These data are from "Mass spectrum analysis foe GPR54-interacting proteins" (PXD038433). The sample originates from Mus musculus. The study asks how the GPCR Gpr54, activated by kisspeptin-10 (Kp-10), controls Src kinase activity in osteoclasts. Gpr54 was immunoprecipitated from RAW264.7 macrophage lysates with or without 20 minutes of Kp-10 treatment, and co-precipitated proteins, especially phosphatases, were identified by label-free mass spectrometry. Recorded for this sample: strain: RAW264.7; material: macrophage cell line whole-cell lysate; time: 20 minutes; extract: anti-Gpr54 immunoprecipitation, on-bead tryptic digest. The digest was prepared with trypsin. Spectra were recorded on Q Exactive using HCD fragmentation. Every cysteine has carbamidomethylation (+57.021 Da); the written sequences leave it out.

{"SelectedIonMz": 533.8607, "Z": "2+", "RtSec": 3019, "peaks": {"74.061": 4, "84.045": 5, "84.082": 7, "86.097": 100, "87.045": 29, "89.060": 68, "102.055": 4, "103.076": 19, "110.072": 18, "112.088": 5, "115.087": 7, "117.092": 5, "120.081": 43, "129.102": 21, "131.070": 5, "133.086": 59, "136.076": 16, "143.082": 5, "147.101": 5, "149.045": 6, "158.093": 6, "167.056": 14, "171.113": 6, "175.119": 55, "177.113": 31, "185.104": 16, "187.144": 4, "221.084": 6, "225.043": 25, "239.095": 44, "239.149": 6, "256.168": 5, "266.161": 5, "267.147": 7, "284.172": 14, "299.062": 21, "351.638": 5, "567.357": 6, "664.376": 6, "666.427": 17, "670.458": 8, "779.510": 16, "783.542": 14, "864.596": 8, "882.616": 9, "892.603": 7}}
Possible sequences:
- [+27.9949]-RVLGLVLLR	75%
Marked peaks:
- immonium L/I, 86.097
- immonium R-17, 112.088
- y_1-17, 158.093
- y_1, 175.119
- b_1, 185.104
- b_2-18, 266.161
- b_2-17, 267.147
- b_2, 284.172
- b_5, 567.357
- b_6, 666.427
- y_6, 670.458
- b_7, 779.510
- y_7, 783.542
- a_8, 864.596
- y_8, 882.616
- b_8, 892.603